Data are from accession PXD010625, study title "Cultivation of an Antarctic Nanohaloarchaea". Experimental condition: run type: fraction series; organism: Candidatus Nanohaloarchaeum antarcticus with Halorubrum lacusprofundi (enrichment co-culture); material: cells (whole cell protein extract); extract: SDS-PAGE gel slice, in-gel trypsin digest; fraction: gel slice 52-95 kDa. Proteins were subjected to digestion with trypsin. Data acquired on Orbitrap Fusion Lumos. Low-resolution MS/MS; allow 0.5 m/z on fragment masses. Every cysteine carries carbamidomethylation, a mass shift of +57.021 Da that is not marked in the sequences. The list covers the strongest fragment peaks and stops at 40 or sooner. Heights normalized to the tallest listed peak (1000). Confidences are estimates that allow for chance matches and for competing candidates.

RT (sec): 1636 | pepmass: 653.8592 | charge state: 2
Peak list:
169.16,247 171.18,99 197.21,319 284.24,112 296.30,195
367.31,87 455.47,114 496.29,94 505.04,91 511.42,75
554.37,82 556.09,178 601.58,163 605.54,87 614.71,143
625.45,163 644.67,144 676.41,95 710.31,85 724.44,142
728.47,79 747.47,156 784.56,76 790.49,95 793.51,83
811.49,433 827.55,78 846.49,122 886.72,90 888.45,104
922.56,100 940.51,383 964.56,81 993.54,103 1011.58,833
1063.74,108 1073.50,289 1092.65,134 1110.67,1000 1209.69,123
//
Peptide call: PVVAESVNQVHK
Probability: 99%
Modified residues: none
Precursor error: -0.2 ppm
Bond coverage: 9 of 11
Observed mass: 1305.704 Da
Specificity: one end was not made by the enzyme
Annotated peaks:
y10	1110.67
y9	1011.58
y7	811.49
y8	940.51
b2	197.21
a2	169.16
b3	296.30
y10++	556.09
y5	625.45
y6	724.44
y10-H2O	1092.65
y11	1209.69
y2	284.24
y9-H2O	993.54
y8-H2O	922.56
b5	496.29
b4	367.31
y11++	605.54
y7-H2O	793.51
y4	511.42